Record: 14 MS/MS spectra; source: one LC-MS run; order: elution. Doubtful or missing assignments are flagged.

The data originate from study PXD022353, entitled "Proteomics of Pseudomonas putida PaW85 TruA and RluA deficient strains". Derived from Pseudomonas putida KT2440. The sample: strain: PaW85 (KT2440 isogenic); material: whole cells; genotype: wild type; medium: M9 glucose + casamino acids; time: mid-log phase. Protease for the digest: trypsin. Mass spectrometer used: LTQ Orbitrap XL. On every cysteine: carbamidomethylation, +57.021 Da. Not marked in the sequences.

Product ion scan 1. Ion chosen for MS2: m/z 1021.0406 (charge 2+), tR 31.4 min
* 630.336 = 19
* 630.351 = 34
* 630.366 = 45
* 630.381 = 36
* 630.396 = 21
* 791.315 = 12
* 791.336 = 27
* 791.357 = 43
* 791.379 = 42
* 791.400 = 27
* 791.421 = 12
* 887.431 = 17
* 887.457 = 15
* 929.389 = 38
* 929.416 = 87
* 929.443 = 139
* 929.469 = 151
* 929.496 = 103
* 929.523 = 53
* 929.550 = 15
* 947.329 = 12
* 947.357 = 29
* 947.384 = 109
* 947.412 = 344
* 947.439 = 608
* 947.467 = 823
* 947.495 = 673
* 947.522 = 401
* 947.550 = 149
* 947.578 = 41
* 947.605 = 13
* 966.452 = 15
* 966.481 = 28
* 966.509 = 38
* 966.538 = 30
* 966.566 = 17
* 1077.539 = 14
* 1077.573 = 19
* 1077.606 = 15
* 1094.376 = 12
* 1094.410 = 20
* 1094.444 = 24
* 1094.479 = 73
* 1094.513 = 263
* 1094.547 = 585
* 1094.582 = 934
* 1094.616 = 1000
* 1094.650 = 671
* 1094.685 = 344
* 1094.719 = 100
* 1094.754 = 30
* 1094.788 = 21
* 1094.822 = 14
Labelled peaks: none
Interpretation: no confident match

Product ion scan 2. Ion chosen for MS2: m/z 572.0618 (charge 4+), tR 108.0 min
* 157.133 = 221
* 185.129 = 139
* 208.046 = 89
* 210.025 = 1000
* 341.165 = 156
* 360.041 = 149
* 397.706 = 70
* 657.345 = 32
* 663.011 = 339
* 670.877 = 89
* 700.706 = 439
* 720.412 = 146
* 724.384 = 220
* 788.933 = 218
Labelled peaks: y11(2+) 670.877 | y12(2+) 720.412 | y13(2+) 788.933 | y17(3+) 663.011 | y18(3+) 700.706 | y19(3+) 724.384 | b2 185.129 | a2 157.133
Interpretation: LALSEGHHVLFRPHEVSLSR with an M+1 precursor (85%) or none of these (15%)
Modifications: none; Molecular formula: C102H162N32O28; Protein match: Sulfate/thiosulfate import ATP-binding protein CysA (cysA, Q88CL2); Species: Pseudomonas putida

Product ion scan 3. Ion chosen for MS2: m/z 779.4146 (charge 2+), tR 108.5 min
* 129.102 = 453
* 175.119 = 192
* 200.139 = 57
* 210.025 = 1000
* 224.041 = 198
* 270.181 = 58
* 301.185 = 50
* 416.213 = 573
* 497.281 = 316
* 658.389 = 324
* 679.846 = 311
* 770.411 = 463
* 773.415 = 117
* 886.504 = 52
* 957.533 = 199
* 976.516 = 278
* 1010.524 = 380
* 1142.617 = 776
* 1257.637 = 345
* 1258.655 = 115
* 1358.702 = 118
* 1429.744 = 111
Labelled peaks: y1 175.119 | y6 658.389 | y7 773.415 | y8 886.504 | y9 957.533 | y11 1142.617 | y12 1257.637 | y13 1358.702 | y13(2+) 679.846 | y14 1429.744 | b2 200.139 | b3 301.185 | b4 416.213 | precursor-H2O(2+) 770.411
Interpretation: KATN[Deamidated]GQALDLAAVER (99%)
Modifications: deamidation on N4; Molecular formula: C65H112N20O24; Protein match: ATP-dependent RNA helicase DeaD (deaD, Q88LR1); Species: Pseudomonas putida

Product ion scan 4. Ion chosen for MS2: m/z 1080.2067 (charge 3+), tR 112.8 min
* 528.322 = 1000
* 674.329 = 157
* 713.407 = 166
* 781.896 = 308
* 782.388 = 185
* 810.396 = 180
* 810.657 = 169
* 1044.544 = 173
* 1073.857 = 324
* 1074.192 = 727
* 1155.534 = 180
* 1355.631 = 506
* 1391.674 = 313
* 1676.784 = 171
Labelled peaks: y4 528.322 | b13(2+) 674.329 | b15(2+) 781.896 | b16(2+) 810.396 | b22(2+) 1155.534 | b26(2+) 1355.631 | precursor-H2O(3+) 1073.857 | precursor-NH3(3+) 1074.192
Interpretation: RAGQPAAEGVHWSSKGEGEFEVATIDKPQR with an M+1 precursor (45%) or RAGQPAAEGVHWSSKGEGEFEVATVEKPQR with an M+1 precursor (15%) or none of these (40%)

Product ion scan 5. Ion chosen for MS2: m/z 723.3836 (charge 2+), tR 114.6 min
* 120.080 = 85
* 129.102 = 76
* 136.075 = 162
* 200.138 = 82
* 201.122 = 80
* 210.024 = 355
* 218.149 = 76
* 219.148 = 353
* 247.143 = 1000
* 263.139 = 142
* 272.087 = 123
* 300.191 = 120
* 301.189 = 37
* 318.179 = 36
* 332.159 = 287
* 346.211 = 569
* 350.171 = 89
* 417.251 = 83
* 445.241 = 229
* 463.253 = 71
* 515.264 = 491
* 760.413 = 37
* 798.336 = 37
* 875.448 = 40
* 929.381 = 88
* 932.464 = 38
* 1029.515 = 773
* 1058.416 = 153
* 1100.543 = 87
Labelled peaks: y2 218.149 | y8 760.413 | y9 875.448 | y10 932.464 | y11 1029.515 | y11(2+) 515.264 | y12 1100.543 | b2 247.143 | b3 346.211 | b4 417.251 | y1-H2O 129.102 | y2-H2O 200.138 | y2-NH3 201.122 | a2 219.148 | FVA internal 318.179 | F immonium 120.080
Interpretation: VFVAPGN[Deamidated]AGTAIEAK (98%)
Modifications: deamidation on N7; Molecular formula: C65H104N16O21; Protein match: Phosphoribosylamine--glycine ligase (purD, Q88DK2); Species: Pseudomonas putida

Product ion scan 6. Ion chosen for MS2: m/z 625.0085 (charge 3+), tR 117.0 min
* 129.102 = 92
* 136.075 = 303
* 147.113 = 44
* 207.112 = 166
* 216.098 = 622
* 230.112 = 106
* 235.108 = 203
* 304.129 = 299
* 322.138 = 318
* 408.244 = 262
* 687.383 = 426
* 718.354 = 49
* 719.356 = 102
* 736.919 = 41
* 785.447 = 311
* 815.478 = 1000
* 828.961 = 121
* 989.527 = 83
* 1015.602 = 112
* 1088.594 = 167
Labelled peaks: y1 147.113 | y9 989.527 | y10 1088.594 | y13(2+) 687.383 | y14(2+) 736.919 | y15(2+) 785.447 | y16(2+) 828.961 | b2 216.098 | y1-H2O 129.102
Interpretation: TNSPVTAIVQDKDGVTVK with an M+1 precursor (90%)
Modifications: none; Molecular formula: C80H138N22O29; Protein match: Tryptophan 2-monooxygenase (PP_4983, Q88D45); Species: Pseudomonas putida

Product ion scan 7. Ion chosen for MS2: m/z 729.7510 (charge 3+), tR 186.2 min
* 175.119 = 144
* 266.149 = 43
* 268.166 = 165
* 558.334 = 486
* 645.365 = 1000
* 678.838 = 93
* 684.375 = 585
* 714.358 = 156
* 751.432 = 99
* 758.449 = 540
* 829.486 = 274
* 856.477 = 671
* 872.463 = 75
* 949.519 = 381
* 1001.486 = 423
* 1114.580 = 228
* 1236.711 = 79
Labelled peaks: y8 856.477 | y12 1236.711 | y15(2+) 751.432 | b6 684.375 | b9 949.519 | PPA internal 266.149 | PGL internal 268.166
Interpretation: RTQLGQPPAPGLLPALGELEK with an M+2 precursor (55%) or none of these (45%)

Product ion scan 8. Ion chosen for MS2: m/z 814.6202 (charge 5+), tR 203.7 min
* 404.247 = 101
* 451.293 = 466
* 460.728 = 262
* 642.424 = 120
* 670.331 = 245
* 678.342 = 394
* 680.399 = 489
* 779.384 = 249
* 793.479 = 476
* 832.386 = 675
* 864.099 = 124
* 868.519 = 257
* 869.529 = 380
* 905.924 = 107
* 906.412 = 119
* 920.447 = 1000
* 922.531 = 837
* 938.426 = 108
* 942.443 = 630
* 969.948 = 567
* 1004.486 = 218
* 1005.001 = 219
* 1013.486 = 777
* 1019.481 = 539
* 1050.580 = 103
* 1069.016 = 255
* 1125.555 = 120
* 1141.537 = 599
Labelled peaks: y4 404.247 | y6 680.399 | y7 793.479 | y8 922.531 | y9 1050.580 | b13(2+) 832.386 | b14(2+) 905.924 | b15(2+) 969.948 | b16(2+) 1019.481 | b17(2+) 1069.016 | b18(2+) 1125.555
Interpretation: YGENPNRLQHYYQFQVVLKPNPANFQELYLGSLK with an M+1 precursor (75%) or YGENPNRLQHYYQFQVVLKPNPAN[Deamidated]FQELYLGSLK (5%) or YGENPNRLQHYYQFQVVLKPN[Deamidated]PANFQELYLGSLK (5%)
Protein match: Glycine--tRNA ligase alpha subunit (glyQ, Q88RR8); Species: Pseudomonas putida

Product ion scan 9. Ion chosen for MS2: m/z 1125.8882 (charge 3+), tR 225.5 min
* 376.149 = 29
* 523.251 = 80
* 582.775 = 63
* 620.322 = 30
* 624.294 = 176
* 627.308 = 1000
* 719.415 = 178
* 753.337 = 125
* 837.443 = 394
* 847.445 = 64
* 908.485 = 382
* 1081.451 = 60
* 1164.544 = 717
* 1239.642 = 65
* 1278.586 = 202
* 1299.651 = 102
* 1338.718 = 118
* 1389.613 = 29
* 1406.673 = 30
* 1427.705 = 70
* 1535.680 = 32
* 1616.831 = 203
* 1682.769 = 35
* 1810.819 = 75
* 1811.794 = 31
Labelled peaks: y5 523.251 | y6 624.294 | y7 753.337 | y11 1164.544 | y11(2+) 582.775 | y12 1278.586 | y13 1406.673 | y14 1535.680 | y15 1682.769 | y17 1810.819 | b6 719.415 | b10 1239.642 | b10(2+) 620.322 | b11 1338.718 | b15(2+) 847.445 | y13-NH3 1389.613 | y26-NH3(2+) 1427.705
Interpretation: VKYNITPEFFVQVGAFEQNPSNLETGN[Deamidated]GFK (85%) or none of these (15%)
Modifications: deamidation on N27; Molecular formula: C155H227N37O48; Protein match: Carbohydrate-selective porin (oprB-I, Q88P34); Species: Pseudomonas putida

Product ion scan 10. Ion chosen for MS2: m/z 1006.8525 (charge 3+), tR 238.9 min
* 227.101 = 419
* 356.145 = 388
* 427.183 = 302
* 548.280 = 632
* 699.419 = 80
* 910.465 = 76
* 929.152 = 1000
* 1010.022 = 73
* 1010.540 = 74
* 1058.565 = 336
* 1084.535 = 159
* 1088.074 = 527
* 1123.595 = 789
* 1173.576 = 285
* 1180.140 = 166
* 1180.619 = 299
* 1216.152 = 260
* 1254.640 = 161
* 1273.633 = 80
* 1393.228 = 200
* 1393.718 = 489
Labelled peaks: y11 1084.535 | y13 1254.640 | y21(2+) 1010.022 | y23(2+) 1088.074 | y24(2+) 1123.595 | y25(2+) 1180.140 | y29(2+) 1393.228 | y29(3+) 929.152 | PEE internal 356.145 | PEEA internal 427.183
Interpretation: MTPEEALAGVTVHAATALGLGDSHGSLQVGK with an M+1 precursor (60%) or none of these (40%)

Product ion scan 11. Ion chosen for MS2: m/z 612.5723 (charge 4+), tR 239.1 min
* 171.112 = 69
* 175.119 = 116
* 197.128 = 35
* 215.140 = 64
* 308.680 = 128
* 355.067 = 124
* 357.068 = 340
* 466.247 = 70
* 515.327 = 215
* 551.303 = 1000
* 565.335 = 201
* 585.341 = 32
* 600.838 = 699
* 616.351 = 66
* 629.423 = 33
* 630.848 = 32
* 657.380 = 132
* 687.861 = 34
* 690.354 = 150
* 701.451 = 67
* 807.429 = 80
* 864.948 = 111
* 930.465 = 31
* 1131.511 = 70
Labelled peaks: y1 175.119 | y5 616.351 | y5(2+) 308.680 | y8(2+) 466.247 | y10(2+) 551.303 | y11(2+) 600.838 | y12(2+) 657.380 | y15(2+) 807.429 | y16(2+) 864.948 | y17(2+) 930.465 | b2 171.112 | b6 585.341 | b11 1131.511
Interpretation: LGLAMVMDGNELVGIVTDGDLRR with an M+3 precursor (90%)
Modifications: none; Molecular formula: C103H178N30O34S2; Protein match: Arabinose 5-phosphate isomerase (PP_1806, Q88LX1); Species: Pseudomonas putida

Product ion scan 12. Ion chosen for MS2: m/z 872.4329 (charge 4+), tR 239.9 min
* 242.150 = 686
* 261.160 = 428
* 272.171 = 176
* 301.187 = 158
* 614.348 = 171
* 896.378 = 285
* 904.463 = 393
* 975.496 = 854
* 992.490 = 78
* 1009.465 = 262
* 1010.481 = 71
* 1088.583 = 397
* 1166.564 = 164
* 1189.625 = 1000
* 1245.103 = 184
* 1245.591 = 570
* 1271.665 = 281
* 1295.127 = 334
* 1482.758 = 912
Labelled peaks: y5 614.348 | y10 1271.665 | y15(2+) 904.463 | y19(2+) 1166.564 | y21(2+) 1245.591 | b24(2+) 1295.127
Interpretation: LMNAANVAIVSAYN[Deamidated]DMLSAHQPYLHFPEQIK (45%) or none of these (55%)

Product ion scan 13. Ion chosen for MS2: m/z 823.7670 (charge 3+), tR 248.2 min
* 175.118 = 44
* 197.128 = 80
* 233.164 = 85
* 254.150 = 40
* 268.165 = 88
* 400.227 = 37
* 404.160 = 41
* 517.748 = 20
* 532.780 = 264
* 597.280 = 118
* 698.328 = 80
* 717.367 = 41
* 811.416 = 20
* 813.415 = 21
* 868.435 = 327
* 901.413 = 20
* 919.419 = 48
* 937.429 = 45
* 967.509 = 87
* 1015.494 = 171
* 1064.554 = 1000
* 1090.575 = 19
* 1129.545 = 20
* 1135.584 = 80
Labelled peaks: y1 175.118 | y5 597.280 | y6 698.328 | y7 811.416 | y8 868.435 | y9 967.509 | y10 1064.554 | y10(2+) 532.780 | y11 1135.584 | a2 233.164 | PV internal 197.128 | PVG internal 254.150 | PVA internal 268.165
Interpretation: LFDETLSM[Oxidation]PVALAPVGLTGMYAR with an M+1 precursor (85%) or LFDETLSMP[Oxidation]VALAPVGLTGMYAR with an M+1 precursor (5%)
Modifications: oxidation on M8; Molecular formula: C111H178N26O33S2; Protein match: L-lactate dehydrogenase (lldD, Q88DT3); Species: Pseudomonas putida

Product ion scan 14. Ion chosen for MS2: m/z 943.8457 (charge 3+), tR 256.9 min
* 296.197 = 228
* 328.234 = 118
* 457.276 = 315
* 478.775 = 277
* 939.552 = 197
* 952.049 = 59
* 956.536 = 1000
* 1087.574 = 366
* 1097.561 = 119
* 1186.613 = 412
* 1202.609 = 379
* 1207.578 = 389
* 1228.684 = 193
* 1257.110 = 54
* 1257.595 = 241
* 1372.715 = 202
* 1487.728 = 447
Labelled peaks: y9 956.536 | y9(2+) 478.775 | y10 1087.574 | y11 1202.609 | y13 1372.715 | y14 1487.728 | y22(2+) 1186.613 | b5 457.276 | b12 1228.684
Interpretation: GKGITPEALLTFIDGLDMPAEAKAELK with an M+1 precursor (90%)
Modifications: none; Molecular formula: C127H210N30O40S; Protein match: Adenylosuccinate lyase (purB, Q88FR7); Species: Pseudomonas putida